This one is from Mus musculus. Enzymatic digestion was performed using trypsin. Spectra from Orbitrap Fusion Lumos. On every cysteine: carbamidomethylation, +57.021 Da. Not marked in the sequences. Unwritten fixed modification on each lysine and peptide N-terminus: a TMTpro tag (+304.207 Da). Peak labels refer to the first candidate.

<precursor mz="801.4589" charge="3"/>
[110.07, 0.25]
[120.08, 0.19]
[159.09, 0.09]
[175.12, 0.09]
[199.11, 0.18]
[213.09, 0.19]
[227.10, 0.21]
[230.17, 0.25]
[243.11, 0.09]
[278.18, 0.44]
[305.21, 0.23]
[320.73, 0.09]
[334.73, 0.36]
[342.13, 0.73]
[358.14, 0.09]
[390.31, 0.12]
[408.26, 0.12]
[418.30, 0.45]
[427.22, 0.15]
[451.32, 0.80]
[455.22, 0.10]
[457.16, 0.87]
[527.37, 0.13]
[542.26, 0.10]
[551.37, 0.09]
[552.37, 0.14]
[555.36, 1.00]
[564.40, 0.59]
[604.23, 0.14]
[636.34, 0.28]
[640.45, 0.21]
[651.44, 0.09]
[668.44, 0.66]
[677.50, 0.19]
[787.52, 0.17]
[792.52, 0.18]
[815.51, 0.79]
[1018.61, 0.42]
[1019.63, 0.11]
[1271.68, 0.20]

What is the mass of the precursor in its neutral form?
2401.355 Da [(m/z − 1.00728) × 3].

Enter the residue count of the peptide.
15 residues.

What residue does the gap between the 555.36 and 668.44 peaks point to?
It works out to 113.08, which fits leucine or isoleucine (L/I) (residue mass 113.08).

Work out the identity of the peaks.
  451.32 y1
  564.40 y2
  677.50 y3
  792.52 y4
  1018.61 y6
  418.30 b1
  555.36 b2
  278.18 b2^2
  668.44 b3
  334.73 b3^2
  815.51 b4
  408.26 b4^2
  1271.68 b8
  636.34 b8^2
  390.31 a1
  527.37 a2
  640.45 a3
  787.52 a4
  199.11 internal PE-CO
  213.09 internal PD
  227.10 internal PE
  342.13 internal PDE
  455.22 internal EDIP
  457.16 internal PDED
  110.07 imm H
  120.08 imm F
  305.21 tag ion

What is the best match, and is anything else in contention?
1. LHLFPDEDIPEDILK (99%)

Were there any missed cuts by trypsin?
None were missed.

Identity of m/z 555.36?
The ion observed at m/z 555.36 is b2. It represents the first 2 residues (LH), charge 1+.

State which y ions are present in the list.
y1, y2, y3, y4 and y6.